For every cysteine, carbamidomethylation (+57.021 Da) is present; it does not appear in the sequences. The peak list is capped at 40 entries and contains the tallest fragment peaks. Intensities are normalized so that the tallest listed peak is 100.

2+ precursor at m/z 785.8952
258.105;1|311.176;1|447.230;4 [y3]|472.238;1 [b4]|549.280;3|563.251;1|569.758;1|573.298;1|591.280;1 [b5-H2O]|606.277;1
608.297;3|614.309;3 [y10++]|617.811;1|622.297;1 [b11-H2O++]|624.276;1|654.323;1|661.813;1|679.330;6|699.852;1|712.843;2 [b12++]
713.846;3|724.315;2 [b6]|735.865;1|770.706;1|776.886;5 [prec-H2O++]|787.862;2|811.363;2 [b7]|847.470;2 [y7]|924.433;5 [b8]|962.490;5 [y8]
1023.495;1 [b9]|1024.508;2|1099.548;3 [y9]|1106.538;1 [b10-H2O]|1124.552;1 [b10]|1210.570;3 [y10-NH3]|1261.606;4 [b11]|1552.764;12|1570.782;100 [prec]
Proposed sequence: TLEQHDSIVTHYK
Confidence in the match: 99%
Other candidates: none
Modifications: none
Molecular formula: C69H107N19O23
Bonds covered: 10 of 12
Organism: Bos taurus
Residues whose order the peaks leave open: T1-E3

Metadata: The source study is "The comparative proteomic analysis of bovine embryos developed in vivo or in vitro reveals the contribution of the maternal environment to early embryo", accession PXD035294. Biological source: Bos taurus. Protease: trypsin. The spectra were recorded on timsTOF.